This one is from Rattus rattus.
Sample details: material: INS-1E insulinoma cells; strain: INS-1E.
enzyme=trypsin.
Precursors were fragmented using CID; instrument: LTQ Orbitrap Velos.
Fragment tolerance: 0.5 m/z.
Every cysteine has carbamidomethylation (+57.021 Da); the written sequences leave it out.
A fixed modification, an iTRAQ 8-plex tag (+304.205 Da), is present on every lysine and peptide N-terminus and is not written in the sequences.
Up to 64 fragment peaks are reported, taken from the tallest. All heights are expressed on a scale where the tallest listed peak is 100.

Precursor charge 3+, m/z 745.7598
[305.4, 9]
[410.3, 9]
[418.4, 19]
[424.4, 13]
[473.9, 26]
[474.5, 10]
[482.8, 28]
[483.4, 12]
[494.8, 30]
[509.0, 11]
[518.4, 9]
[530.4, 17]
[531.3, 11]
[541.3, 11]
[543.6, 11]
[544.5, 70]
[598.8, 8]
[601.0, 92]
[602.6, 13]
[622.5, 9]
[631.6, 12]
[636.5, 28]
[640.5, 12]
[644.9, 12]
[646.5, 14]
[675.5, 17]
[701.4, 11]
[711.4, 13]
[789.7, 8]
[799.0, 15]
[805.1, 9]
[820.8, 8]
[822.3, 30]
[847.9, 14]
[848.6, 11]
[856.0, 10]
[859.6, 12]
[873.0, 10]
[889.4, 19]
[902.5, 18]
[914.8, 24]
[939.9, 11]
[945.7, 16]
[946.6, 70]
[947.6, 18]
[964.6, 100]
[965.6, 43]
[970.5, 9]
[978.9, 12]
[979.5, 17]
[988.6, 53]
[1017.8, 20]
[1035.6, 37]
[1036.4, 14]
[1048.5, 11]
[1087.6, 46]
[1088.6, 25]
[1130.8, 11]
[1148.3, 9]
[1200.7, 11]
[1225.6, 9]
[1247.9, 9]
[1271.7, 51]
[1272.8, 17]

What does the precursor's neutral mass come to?
In daltons, 2234.258, from (m/z − 1.00728) × 3.

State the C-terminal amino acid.
S, that is, serine.

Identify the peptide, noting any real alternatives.
LLAEQEVLAPQVVLAHGGS
Certainty: 0.99
Runners-up: -

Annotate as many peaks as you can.
- 410.3: y5-H2O
- 418.4: b1
- 482.8: y10^2
- 494.8: b6^2
- 518.4: y11^2
- 541.3: y6
- 544.5: b7^2
- 601.0: b8^2
- 602.6: b3
- 636.5: b9^2
- 640.5: y7
- 789.7: b12-H2O^2
- 859.6: b5
- 964.6: y10
- 965.6: y10 iso1
- 988.6: b6
- 1035.6: y11
- 1036.4: y11 iso1
- 1087.6: b7
- 1088.6: b7 iso1
- 1200.7: b8
- 1247.9: y13
- 1271.7: b9
- 1272.8: b9 iso1

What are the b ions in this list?
b1, b3, b5, b6, b7, b8 and b9.

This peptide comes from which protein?
Alpha-mannosidase (Man2b1, F7FG85, Rattus norvegicus), residues 869 to 887.

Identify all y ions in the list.
y6, y7, y10, y11 and y13.

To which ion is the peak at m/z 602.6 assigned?
The annotation at m/z 602.6 is b3, which stands for the first 3 residues (LLA), charge 1+.